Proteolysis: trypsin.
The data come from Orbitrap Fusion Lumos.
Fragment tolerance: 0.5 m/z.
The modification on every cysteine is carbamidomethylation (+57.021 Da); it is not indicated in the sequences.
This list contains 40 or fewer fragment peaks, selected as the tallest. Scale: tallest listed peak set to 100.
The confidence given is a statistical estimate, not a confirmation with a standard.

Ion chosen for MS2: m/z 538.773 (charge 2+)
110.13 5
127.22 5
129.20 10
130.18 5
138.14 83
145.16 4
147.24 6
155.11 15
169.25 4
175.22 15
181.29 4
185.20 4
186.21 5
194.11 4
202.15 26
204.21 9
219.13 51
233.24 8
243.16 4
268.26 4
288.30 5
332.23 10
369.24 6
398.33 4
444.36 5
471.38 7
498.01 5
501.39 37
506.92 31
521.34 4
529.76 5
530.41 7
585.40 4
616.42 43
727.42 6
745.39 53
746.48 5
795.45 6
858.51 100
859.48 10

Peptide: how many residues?
The peptide has 10 residues.

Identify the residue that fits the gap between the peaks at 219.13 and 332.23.
Peak-to-peak difference 113.10; matches leucine or isoleucine (L/I), residue mass 113.08.

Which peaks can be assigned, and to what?
175.22: y(1) +R, 288.30: y(2) +I, 444.36: y(4) +GV, 501.39: y(5) +G, 616.42: y(6) +D, 745.39: y(7) +E, 858.51: y(8) +L, 219.13: b(2) +AM(ox), 332.23: b(3) +L, 369.24: y(3)-18, 727.42: y(7)-18, 202.15: b(2)-17, 746.48: y(7) iso1, 859.48: y(8) iso1

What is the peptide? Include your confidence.
AM(ox)LEDGGVIR
Match confidence: 99%

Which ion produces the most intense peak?
The ion y(8) accounts for m/z 858.51: the last 8 residues (LEDGGVIR), charge 1+.